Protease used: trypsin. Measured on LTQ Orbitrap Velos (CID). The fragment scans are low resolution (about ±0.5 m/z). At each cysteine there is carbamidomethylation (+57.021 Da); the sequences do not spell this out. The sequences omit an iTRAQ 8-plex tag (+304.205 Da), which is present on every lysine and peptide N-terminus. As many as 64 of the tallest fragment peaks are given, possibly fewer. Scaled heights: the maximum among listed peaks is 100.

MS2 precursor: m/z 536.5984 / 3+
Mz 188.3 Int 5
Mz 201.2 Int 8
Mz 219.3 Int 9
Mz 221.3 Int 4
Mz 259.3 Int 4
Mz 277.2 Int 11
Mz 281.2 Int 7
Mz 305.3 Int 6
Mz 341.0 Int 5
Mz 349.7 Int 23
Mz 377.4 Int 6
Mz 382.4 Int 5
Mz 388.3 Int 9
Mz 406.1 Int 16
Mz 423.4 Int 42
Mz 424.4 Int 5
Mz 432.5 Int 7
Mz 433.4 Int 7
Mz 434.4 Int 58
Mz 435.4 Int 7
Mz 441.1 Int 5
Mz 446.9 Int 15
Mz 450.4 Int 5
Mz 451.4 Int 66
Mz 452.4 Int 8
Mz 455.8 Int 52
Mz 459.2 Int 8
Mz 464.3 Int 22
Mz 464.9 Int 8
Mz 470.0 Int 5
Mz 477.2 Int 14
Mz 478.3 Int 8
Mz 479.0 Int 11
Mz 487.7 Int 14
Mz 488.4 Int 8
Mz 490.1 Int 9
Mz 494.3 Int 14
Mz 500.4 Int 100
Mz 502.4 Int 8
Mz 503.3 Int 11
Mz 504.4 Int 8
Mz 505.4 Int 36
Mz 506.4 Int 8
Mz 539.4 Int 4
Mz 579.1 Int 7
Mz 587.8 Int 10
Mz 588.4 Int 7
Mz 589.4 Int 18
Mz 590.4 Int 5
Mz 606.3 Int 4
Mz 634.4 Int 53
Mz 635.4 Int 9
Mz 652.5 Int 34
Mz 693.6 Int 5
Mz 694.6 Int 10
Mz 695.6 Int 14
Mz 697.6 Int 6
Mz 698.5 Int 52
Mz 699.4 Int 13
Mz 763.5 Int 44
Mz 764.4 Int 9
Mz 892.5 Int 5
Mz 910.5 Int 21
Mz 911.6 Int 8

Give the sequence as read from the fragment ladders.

The precursor appears at m/z 536.5984 with charge 3+; its neutral mass is 1606.773 Da.

b-ion series, N-terminus onward, starting at 1.007 (a proton):
b1 434.4: +433.4 = E with the terminal +304.21
b2 505.4: +71.0 = A
b3 634.4: +129.0 = E
b4 763.5: +129.1 = E
b5 910.5: +147.0 = maybe F, or M(+15.99)
Delta (MH+ - H2O - last b): 679.3 = a gap, left open

These singly charged ions give only part of the sequence: EAEE{147.0}{679.3}.

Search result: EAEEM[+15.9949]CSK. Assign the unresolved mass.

147.0 Da is M[+15.9949], whose residues add up to 147.035.
679.3 Da is C[+57.0215]SK[+304.2054], whose residues add up to 679.363.
Whole peptide: calculated 1606.779 Da, measured 1606.773.

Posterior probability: 99%
Fragment matches:
451.4	y1
434.4	b1
634.4	b3
698.5	y3
455.8	b5^2+
763.5	b4
423.4	y4^2+
505.4	b2
349.7	y3^2+
910.5	b5
446.9	b5-H2O^2+
487.7	y5^2+
699.4	y3 M+1
479.0	y5-H2O^2+
587.8	y7^2+
764.4	b4 M+1
635.4	b3 M+1
452.4	y1 M+1
506.4	b2 M+1
911.6	b5 M+1
433.4	y1-H2O
435.4	b1 M+1
382.4	b4^2+
892.5	b5-H2O
606.3	a3